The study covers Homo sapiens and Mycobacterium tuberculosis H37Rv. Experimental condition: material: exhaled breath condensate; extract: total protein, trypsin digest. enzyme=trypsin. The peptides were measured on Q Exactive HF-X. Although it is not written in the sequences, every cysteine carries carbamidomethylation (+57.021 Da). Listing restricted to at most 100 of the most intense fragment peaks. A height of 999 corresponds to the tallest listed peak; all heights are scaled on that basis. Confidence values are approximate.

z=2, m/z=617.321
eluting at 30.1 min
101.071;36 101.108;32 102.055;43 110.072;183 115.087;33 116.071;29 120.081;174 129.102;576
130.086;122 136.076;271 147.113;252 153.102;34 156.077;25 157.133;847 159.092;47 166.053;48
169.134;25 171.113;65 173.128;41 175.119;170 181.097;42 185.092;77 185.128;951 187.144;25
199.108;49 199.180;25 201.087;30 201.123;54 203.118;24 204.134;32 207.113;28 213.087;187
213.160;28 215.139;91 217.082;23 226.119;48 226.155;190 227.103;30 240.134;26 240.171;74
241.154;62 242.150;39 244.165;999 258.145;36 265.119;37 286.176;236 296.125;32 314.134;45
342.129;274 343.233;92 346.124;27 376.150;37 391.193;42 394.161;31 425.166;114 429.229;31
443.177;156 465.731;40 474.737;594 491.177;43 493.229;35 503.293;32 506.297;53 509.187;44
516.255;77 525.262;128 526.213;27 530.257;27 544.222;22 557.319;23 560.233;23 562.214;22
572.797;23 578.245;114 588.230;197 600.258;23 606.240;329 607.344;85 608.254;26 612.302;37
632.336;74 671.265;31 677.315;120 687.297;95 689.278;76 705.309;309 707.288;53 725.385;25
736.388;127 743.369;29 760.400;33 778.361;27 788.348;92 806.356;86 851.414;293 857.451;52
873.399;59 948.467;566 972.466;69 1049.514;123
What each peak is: [(147.113, "y_1 +K"), (244.165, "y_2 +P"), (343.233, "y_3 +V"), (506.297, "y_4 +Y"), (607.344, "y_5 +T"), (736.388, "y_6 +E"), (851.414, "y_7 +D"), (948.467, "y_8 +P"), (474.737, "y_8++"), (1049.514, "y_9 +T"), (525.262, "y_9++"), (185.128, "b_2 +AL"), (286.176, "b_3 +T"), (129.102, "y_1-H2O"), (130.086, "y_1-NH3"), (226.155, "y_2-H2O"), (465.731, "y_8-H2O++"), (516.255, "y_9-H2O++"), (572.797, "y_10-H2O++"), (873.399, "b_8-H2O"), (972.466, "b_9-H2O"), (157.133, "a_2"), (171.113, "internal TP-CO"), (181.097, "internal TP-H2O"), (185.092, "internal PD-CO"), (187.144, "internal LT-CO"), (199.108, "internal TP"), (213.087, "internal PD"), (215.139, "internal LT"), (265.119, "internal TY"), (296.125, "internal TPD-H2O"), (314.134, "internal TPD"), (342.129, "internal PDE"), (346.124, "internal DET"), (376.150, "internal ETY-H2O"), (394.161, "internal ETY"), (443.177, "internal TPDE"), (493.229, "internal ETYV"), (509.187, "internal DETY"), (606.240, "internal PDETY"), (705.309, "internal PDETYV"), (101.108, "K immonium"), (102.055, "E immonium"), (136.076, "Y immonium")]
Suggested sequence: ALTPDETYVPK (firm)
Modified residues: none
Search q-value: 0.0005
From protein: Albumin (ALB, P02769)
Position in protein: 513-523
Peptide ends: one end was not made by the enzyme
Residues the ladder does not order: A1-L2